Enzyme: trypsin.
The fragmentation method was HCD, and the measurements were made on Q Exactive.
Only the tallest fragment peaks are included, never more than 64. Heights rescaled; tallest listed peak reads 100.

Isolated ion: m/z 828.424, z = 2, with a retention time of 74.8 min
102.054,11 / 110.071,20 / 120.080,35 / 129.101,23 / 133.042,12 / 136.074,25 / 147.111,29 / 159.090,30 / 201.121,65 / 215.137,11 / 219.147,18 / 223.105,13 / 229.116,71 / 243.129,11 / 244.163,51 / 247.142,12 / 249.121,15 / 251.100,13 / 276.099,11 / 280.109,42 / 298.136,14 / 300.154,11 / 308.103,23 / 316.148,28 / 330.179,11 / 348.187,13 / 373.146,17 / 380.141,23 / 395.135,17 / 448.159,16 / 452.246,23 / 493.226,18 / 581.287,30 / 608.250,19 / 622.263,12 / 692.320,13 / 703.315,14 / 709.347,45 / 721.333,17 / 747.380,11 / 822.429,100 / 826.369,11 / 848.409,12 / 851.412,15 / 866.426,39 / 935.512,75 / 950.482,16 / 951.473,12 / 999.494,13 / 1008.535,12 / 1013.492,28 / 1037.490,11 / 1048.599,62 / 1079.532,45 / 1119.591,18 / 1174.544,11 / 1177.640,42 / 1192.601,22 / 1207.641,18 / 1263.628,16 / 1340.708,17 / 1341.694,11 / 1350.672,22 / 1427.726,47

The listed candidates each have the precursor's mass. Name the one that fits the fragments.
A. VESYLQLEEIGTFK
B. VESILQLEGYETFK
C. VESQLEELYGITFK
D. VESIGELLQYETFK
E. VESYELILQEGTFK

Option E: VESYELILQEGTFK. Matched fragment ions of the b and y series: 7 for A, 5 for B, 5 for C, 5 for D and 14 for E.

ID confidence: very high
Fragment assignments:
* 102.054 = Imm-E
* 120.080 = Imm-F
* 129.101 = y1-H2O
* 136.074 = Imm-Y
* 147.111 = y1
* 201.121 = a2
* 223.105 = internal-SY-CO
* 229.116 = b2
* 249.121 = internal-TF
* 251.100 = internal-SY
* 298.136 = b3-H2O
* 316.148 = b3
* 380.141 = internal-ESY
* 452.246 = y4
* 493.226 = internal-SYEL
* 581.287 = y5
* 608.250 = b5
* 692.320 = y6-NH3
* 709.347 = y6
* 721.333 = b6
* 822.429 = y7
* 935.512 = y8
* 1048.599 = y9
* 1177.640 = y10
* 1340.708 = y11
* 1427.726 = y12